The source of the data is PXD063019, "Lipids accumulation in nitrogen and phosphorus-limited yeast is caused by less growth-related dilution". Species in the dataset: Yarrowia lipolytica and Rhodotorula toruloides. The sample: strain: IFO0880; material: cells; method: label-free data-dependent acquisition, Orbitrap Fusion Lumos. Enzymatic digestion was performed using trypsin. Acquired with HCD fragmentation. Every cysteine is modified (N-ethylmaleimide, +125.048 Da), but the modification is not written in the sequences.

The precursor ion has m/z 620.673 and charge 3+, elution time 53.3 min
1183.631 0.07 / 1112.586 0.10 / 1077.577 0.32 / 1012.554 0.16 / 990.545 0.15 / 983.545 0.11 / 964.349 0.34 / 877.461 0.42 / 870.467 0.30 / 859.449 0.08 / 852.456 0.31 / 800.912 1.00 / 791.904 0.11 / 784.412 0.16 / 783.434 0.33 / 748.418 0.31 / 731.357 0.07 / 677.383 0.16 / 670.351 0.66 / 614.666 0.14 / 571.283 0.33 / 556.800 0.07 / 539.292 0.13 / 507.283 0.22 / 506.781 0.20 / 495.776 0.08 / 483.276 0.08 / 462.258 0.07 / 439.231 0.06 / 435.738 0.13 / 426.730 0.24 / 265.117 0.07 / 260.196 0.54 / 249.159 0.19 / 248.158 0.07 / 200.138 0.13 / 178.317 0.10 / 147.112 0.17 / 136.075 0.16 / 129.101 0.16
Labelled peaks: y1 = 147.112, y2 = 260.196, y4 = 462.258, y6 = 677.383, y7 = 748.418, y8 = 877.461, y8(2+) = 439.231, y9 = 990.545, y9(2+) = 495.776, y10 = 1077.577, y10(2+) = 539.292, y16(2+) = 852.456, b5 = 571.283, b6 = 670.351, b7 = 783.434, b8 = 870.467, b8(2+) = 435.738, b9 = 983.545, b10 = 1112.586, b10(2+) = 556.800, b11 = 1183.631, b15(2+) = 800.912, y1-H2O = 129.101, y8-H2O = 859.449, b8-H2O(2+) = 426.730, b9-H2O(2+) = 483.276, b15-H2O(2+) = 791.904, p-H2O(3+) = 614.666
Rank 1: RLDADVISIEASKSDLK 99%
Elemental formula: C79H138N22O29
Intensity explained: 78%
Bond coverage: 11 of 16
Precursor neutral mass: 1858.997 Da
Residues whose order the peaks leave open: L2-D5, S12-K13, S14-D15